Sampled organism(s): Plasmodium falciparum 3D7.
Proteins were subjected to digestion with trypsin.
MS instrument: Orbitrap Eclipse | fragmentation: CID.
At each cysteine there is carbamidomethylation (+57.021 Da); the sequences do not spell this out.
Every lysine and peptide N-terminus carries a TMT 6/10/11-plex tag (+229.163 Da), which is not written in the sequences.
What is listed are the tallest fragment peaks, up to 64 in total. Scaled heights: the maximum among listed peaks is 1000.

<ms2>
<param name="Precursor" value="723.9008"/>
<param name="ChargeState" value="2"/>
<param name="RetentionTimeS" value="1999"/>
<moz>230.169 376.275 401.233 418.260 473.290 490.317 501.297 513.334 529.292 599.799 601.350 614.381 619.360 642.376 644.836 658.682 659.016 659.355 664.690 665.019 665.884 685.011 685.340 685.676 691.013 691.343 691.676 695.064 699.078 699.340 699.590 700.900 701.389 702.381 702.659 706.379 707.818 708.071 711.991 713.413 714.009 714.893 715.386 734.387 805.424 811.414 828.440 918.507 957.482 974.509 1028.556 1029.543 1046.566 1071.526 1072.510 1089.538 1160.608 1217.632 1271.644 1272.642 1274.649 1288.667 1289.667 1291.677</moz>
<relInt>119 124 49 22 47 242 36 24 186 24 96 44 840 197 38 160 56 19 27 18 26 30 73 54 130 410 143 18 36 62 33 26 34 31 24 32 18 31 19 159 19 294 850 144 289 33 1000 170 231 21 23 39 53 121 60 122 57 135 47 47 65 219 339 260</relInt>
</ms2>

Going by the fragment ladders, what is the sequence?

The precursor sits at m/z 723.9008 with charge 2+, so the neutral mass is 1445.787 Da.

y ions in order from the C-terminus, measured from water plus a proton (19.018):
y1 376.275: +357.257 = K(+229.16)
y2 490.317: +114.042 = N
y3 619.360: +129.043 = E
y4 734.387: +115.027 = D
y5 805.424: +71.037 = A
y6 918.507: +113.083 = L/I
y7 1046.566: +128.059 = Q
y8 1160.608: +114.042 = N
Difference between MH+ and the last y ion: 286.19 = G with the terminal +229.16

b ladder (N-terminus first), start = proton (1.007):
b2 401.233: +400.226 = a gap (could be G + N, after taking off the terminal +229.16, in either order)
b3 529.292: +128.059 = Q
b4 642.376: +113.084 = L/I
b5 713.413: +71.037 = A
b6 828.440: +115.027 = D
b7 957.482: +129.042 = E
b8 1071.526: +114.044 = N
Interval from the last b ion to the full peptide (MH+ less H2O): 357.26 = K(+229.16)

Sequence matched: GNQLADENK (theoretical mass 1445.788 Da). These steps cannot tell L from I.

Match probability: 0.99
Ion assignments:
b6: 828.440
precursor-NH3^2: 715.386
y3: 619.360
precursor-H2O^2: 714.893
y5: 805.424
y2: 490.317
b7: 957.482
b4: 642.376
b3: 529.292
y6: 918.507
b5: 713.413
y4: 734.387
y1: 376.275
b8: 1071.526
cleaved tag: 230.169
y3-H2O: 601.350
y8: 1160.608
y7: 1046.566
b2: 401.233
y2-NH3: 473.290
a4: 614.381
y7-NH3: 1029.543
a3: 501.297
b6-NH3: 811.414
y7-H2O: 1028.556